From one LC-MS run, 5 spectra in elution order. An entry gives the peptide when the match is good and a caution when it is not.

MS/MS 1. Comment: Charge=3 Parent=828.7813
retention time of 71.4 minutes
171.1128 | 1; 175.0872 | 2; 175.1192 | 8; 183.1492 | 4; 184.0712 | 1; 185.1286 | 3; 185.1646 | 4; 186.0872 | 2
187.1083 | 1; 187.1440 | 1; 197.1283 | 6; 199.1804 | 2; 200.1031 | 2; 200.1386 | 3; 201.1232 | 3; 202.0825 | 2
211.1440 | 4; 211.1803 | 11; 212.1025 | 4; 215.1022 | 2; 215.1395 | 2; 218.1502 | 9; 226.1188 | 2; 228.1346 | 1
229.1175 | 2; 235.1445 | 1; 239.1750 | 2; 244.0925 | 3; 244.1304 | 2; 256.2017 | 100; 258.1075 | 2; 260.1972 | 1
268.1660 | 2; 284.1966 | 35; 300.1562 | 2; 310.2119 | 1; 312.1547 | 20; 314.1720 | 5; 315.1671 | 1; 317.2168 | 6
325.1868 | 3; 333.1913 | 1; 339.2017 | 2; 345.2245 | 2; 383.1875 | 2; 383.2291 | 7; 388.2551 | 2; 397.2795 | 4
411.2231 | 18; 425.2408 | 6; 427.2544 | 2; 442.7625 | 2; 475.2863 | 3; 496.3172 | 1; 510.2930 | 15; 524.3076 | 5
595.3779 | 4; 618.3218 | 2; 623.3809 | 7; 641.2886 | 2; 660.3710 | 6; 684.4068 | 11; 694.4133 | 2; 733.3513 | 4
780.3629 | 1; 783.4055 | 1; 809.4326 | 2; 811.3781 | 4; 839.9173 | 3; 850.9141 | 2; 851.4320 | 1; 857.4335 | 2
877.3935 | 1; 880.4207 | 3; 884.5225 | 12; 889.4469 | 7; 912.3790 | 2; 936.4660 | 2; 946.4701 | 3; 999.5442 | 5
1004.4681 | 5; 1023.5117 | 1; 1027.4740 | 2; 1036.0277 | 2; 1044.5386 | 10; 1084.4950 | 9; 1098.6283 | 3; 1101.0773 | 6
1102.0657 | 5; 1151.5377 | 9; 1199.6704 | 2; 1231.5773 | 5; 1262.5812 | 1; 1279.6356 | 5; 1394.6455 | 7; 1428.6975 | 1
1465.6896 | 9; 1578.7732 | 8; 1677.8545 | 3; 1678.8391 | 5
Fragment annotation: 218.1502 is y2, 317.2168 is y3, 388.2551 is y4, 475.2863 is y5, 660.3710 is y7, 889.4469 is y9, 1004.4681 is y10, 1151.5377 is y11, 1279.6356 is y12, 1394.6455 is y13, 1465.6896 is y14, 733.3513 is y14 2+, 1578.7732 is y15, 1677.8545 is y16, 946.4701 is y18 2+, 1044.5386 is y20 2+, 1101.0773 is y21 2+, 171.1128 is b1, 284.1966 is b2, 397.2795 is b3, 200.1386 is y2-H2O, 201.1232 is y2-NH3, 1262.5812 is y12-NH3, 1036.0277 is y20-NH3 2+, 256.2017 is a2, 183.1492 is internal-LP-CO, 184.0712 is internal-NS-H2O, 185.1286 is internal-LA, 186.0872 is internal-AN, 187.1083 is internal-VD-CO, 197.1283 is internal-PV, 202.0825 is internal-NS, 211.1440 is internal-LP, 215.1022 is internal-VD, 244.1304 is internal-DK, 300.1562 is internal-LAD, 310.2119 is internal-LPV, 312.1547 is internal-PVD, 314.1720 is internal-VDV, 315.1671 is internal-ADK, 411.2231 is internal-PVDV, 425.2408 is internal-LPVD, 427.2544 is internal-DVVL, 510.2930 is internal-PVDVV, 623.3809 is internal-PVDVVL
ID: [Carbamidomethyl]-LILPVDVVLADKFDNDANSAVAK
Est. probability: 0.85

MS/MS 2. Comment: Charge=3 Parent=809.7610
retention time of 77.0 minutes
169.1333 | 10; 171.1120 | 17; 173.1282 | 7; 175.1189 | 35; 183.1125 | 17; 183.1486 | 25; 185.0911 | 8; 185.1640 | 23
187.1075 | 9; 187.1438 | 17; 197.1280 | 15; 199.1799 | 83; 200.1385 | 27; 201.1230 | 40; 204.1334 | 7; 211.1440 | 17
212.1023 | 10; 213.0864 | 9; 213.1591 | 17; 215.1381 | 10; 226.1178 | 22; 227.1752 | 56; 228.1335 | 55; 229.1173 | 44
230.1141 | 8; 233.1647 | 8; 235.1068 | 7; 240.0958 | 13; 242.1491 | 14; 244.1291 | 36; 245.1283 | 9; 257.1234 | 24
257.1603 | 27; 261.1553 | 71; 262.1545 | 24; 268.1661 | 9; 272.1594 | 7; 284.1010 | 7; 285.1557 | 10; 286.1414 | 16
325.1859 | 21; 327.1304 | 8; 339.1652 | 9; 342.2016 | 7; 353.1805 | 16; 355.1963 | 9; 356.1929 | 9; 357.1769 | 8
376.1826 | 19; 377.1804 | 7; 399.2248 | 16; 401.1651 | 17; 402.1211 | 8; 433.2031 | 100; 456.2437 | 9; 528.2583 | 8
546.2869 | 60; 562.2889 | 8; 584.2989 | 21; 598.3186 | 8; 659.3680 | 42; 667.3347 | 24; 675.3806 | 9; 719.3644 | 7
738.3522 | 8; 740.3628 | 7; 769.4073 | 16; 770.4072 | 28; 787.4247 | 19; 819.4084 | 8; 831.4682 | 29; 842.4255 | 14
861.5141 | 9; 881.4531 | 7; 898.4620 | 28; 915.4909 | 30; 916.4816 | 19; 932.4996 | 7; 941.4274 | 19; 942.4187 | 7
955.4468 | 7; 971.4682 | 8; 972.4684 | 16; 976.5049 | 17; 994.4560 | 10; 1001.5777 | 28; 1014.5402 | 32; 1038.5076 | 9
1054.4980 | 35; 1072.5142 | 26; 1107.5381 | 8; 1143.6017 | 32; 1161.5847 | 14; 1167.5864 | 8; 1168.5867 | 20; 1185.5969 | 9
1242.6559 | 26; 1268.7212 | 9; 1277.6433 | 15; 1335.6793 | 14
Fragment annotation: 261.1553 is y2, 376.1826 is y3, 433.2031 is y4, 546.2869 is y5, 659.3680 is y6, 787.4247 is y7, 915.4909 is y8, 1143.6017 is y10, 1242.6559 is y11, 227.1752 is b2, 842.4255 is b7, 971.4682 is b8, 1072.5142 is b9, 1185.5969 is b10, 244.1291 is y2-NH3, 770.4072 is y7-NH3, 898.4620 is y8-NH3, 1054.4980 is b9-H2O, 1167.5864 is b10-H2O, 199.1799 is a2, 171.1120 is internal-LG, 185.1640 is internal-IV-CO, 187.1438 is internal-TI-CO, 197.1280 is internal-TI-H2O, 200.1385 is internal-VQ-CO, 201.1230 is internal-LD-CO, 213.1591 is internal-IV, 215.1381 is internal-TI, 228.1335 is internal-VQ, 229.1173 is internal-LD, 242.1491 is internal-QL, 257.1234 is internal-QQ, 286.1414 is internal-LGD, 339.1652 is internal-EVQ-H2O, 342.2016 is internal-ILD, 356.1929 is internal-VQQ, 357.1769 is internal-EVQ, 399.2248 is internal-LLGD, 401.1651 is internal-LDD[Carbamidomethyl], 456.2437 is internal-VEVQ
ID: IILDD[Carbamidomethyl]NTETIVEVQQLLGDNK
Est. probability: 0.30
Lower-ranked matches: IILD[Carbamidomethyl]DNTETIVEVQQLLGDNK, probability 0.30; [Carbamidomethyl]-IILDDNTETIVEVQQLLGDNK, probability 0.05; IILDDNTE[Carbamidomethyl]TIVEVQQLLGDNK, probability 0.05
The doubt is over which residue is modified.

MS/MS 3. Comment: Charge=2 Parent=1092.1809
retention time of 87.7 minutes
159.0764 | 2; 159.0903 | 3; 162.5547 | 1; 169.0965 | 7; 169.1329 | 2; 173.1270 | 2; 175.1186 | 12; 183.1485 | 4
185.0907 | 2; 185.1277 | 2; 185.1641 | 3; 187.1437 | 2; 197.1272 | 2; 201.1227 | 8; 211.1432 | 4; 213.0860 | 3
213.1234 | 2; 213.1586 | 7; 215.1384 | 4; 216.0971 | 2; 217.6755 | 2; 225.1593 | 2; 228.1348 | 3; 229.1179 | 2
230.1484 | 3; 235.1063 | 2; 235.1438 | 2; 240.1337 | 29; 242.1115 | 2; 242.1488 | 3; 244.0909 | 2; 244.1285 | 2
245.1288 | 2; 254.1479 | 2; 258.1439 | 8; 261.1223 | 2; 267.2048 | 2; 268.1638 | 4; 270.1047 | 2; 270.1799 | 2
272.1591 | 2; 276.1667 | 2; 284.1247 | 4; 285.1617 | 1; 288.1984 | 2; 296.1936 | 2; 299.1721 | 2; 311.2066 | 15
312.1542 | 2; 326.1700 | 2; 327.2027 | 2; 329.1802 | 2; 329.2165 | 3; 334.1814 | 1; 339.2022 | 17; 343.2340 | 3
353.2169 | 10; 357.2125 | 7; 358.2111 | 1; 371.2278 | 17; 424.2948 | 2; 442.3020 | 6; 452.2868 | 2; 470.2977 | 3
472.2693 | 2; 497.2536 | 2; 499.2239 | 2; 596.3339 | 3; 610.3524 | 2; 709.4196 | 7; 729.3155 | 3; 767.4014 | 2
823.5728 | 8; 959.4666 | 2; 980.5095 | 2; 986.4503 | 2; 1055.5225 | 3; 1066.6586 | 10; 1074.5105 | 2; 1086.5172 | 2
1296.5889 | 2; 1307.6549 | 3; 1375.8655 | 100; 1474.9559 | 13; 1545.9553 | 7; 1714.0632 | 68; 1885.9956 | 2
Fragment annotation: 175.1186 is y1, 288.1984 is y2, 823.5728 is y7, 1066.6586 is y9, 1375.8655 is y12, 1474.9559 is y13, 1545.9553 is y14, 1714.0632 is y16, 213.1586 is b2, 371.2278 is b4, 470.2977 is b5, 709.4196 is b8, 296.1936 is b3-H2O, 353.2169 is b4-H2O, 452.2868 is b5-H2O, 185.1641 is a2, 343.2340 is a4, 442.3020 is a5, 159.0764 is internal-TG, 169.0965 is internal-PA, 169.1329 is internal-VP-CO, 173.1270 is internal-VT-CO, 183.1485 is internal-PI-CO, 197.1272 is internal-VP, 201.1227 is internal-VT, 211.1432 is internal-PI, 216.0971 is internal-GE[Carbamidomethyl]-CO, 240.1337 is internal-PAA, 242.1488 is internal-AAV, 244.0909 is internal-GE[Carbamidomethyl], 254.1479 is internal-GVP, 258.1439 is internal-VTG, 268.1638 is internal-VPA, 270.1799 is internal-IVG, 284.1247 is internal-E[Carbamidomethyl]P, 339.2022 is internal-VPAA, 357.2125 is internal-VTGV
ID: IVTGVPAAVPIVGE[Carbamidomethyl]PLVLILR
Est. probability: 0.75

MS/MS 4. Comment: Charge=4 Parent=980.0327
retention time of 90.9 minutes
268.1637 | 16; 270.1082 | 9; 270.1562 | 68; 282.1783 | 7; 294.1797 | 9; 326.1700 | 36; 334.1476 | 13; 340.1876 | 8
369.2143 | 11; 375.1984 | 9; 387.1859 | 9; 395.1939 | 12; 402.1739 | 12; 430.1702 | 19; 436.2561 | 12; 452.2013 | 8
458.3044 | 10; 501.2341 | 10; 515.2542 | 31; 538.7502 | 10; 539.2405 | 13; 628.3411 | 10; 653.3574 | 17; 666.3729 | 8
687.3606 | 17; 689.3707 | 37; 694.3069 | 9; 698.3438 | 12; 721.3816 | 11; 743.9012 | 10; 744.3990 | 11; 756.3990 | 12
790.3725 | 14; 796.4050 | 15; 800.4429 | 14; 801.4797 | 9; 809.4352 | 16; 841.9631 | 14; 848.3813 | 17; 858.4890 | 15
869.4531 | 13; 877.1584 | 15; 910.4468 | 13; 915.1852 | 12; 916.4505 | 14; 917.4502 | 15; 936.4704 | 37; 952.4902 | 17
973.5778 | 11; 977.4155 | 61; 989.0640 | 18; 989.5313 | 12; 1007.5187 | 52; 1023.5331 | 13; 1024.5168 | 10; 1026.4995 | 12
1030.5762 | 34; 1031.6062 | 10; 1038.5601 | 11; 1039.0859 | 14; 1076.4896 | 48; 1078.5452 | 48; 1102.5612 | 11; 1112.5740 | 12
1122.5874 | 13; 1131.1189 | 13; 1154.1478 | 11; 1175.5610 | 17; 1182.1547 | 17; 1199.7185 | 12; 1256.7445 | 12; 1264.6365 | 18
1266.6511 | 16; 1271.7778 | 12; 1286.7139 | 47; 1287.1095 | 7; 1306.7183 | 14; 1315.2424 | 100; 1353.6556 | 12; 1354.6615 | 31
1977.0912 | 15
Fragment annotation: 458.3044 is y4, 858.4890 is y7, 1030.5762 is y9, 1256.7445 is y11, 1977.0912 is y19, 989.0640 is y19 2+, 1131.1189 is y22 2+, 1315.2424 is y26 2+, 877.1584 is y26 3+, 848.3813 is b8, 977.4155 is b9, 1076.4896 is b10, 1175.5610 is b11, 1306.7183 is y26-NH3 2+, 268.1637 is internal-LPG
ID: VIC[Carbamidomethyl]STTADEVVLPGLTGQVGVLDGHAALITALE[Carbamidomethyl]TGLLR
Est. probability: 0.35

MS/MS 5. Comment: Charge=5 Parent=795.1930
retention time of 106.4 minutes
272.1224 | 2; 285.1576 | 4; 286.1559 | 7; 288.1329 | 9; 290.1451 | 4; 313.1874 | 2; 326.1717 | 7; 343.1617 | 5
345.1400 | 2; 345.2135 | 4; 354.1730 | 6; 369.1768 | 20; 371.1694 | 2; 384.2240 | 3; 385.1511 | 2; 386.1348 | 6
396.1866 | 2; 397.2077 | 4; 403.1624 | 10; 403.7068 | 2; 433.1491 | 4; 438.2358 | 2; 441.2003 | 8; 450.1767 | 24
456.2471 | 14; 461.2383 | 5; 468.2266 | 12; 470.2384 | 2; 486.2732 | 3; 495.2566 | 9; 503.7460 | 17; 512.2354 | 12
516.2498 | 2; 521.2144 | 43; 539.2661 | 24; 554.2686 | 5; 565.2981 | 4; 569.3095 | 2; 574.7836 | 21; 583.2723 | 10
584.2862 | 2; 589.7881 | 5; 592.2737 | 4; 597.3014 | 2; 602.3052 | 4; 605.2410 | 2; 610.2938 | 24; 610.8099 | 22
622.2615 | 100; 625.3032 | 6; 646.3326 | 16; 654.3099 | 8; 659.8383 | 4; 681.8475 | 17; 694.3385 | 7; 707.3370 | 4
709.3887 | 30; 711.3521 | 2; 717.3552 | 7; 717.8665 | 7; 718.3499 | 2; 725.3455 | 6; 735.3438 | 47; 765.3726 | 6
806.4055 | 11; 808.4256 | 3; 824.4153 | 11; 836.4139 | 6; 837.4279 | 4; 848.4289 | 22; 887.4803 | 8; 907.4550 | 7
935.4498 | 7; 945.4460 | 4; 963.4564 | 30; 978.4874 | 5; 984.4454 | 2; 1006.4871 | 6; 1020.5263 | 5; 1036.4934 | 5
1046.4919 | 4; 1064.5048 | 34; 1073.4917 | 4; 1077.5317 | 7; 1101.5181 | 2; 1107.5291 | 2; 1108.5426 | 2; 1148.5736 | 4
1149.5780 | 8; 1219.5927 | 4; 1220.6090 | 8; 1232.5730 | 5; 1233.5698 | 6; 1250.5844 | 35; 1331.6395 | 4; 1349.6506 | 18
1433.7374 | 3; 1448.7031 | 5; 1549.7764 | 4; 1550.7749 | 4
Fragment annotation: 290.1451 is y2, 450.1767 is y3, 521.2144 is y4, 622.2615 is y5, 735.3438 is y6, 848.4289 is y7, 963.4564 is y8, 1064.5048 is y9, 1250.5844 is y10, 1349.6506 is y11, 1549.7764 is y13, 456.2471 is b4, 709.3887 is b7, 824.4153 is b8, 1149.5780 is b11, 1220.6090 is b12, 1433.7374 is b15, 433.1491 is y3-NH3, 605.2410 is y5-NH3, 945.4460 is y8-H2O, 1046.4919 is y9-H2O, 1232.5730 is y10-H2O, 1331.6395 is y11-H2O, 438.2358 is b4-H2O, 806.4055 is b8-H2O, 272.1224 is internal-GVD, 285.1576 is internal-AAAA, 286.1559 is internal-VW, 288.1329 is internal-TW, 313.1874 is internal-AAAV, 326.1717 is internal-PVE, 343.1617 is internal-TP[Oxidation]Q, 345.1400 is internal-AGES, 369.1768 is internal-PGVD, 385.1511 is internal-WTD-H2O, 396.1866 is internal-P[Oxidation]QPG, 397.2077 is internal-PVEA, 403.1624 is internal-WTD, 441.2003 is internal-DPVE, 486.2732 is internal-WTVV, 495.2566 is internal-P[Oxidation]QPGV, 565.2981 is internal-PGVDPV, 1233.5698 is y10-H2O 13C, 1550.7749 is y13 13C
ID: ITP[Oxidation]QPGVDPVEAAAAVAGESSTATWTVVWTDLLTAC[Carbamidomethyl]DR
Est. probability: 0.60
Lower-ranked matches: ITPQP[Oxidation]GVDPVEAAAAVAGESSTATWTVVWTDLLTAC[Carbamidomethyl]DR, probability 0.10
The doubt is over which residue is modified.

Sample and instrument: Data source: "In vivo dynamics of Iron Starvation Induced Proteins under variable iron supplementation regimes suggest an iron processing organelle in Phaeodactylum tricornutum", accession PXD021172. The sample was taken from Phaeodactylum tricornutum. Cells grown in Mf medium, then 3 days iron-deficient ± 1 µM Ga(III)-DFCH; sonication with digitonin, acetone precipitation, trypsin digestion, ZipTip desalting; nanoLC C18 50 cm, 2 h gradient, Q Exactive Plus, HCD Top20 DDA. Proteolysis: trypsin. Spectra were acquired on Q Exactive Plus.